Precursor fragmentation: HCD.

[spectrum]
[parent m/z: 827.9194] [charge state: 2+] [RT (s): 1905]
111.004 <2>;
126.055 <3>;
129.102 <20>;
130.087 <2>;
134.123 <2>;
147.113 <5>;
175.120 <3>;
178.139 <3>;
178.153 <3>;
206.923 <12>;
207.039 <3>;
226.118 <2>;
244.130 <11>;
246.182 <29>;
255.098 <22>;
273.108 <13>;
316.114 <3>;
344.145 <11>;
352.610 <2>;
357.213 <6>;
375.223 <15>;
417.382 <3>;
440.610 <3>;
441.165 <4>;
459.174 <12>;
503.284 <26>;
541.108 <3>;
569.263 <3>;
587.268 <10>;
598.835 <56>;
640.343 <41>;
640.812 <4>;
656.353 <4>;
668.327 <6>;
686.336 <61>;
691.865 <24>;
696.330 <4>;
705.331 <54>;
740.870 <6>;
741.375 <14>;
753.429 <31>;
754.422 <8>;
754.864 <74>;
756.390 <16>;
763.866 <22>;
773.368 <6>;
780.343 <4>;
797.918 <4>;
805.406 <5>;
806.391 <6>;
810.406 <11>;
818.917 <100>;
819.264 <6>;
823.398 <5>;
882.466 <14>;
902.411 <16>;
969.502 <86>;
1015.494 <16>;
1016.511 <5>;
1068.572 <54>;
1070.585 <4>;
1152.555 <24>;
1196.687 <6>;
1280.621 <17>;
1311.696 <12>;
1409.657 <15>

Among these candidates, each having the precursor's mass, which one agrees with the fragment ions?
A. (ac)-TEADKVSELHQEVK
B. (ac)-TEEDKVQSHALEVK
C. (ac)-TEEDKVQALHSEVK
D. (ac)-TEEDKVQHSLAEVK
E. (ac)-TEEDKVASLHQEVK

Option A, (ac)-TEADKVSELHQEVK. b and y ions matched in the spectrum: 28 for A, 11 for B, 11 for C, 11 for D and 17 for E.

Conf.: 0.99
Assigned peaks:
818.92 p-H2O^2
969.50 y8
754.86 b13^2
686.34 b6
598.84 y10^2
1068.57 y9
705.33 b12^2
640.34 y5
753.43 y6
246.18 y2
503.28 y4
691.87 y12^2
1152.56 b10
255.10 b2-H2O
129.10 y1-H2O
1280.62 b11
1015.49 b9
902.41 b8
756.39 y13^2
375.22 y3
1409.66 b12
882.47 y7
273.11 b2
459.17 b4
1311.70 y11
244.13 int DK
344.15 b3
587.27 b5
668.33 b6-H2O
357.21 y3-H2O
773.37 b7
147.11 y1
656.35 y11^2
441.17 b4-H2O
640.81 b11^2
696.33 b12-H2O^2
569.26 b5-H2O
316.11 int EAD
130.09 y1-NH3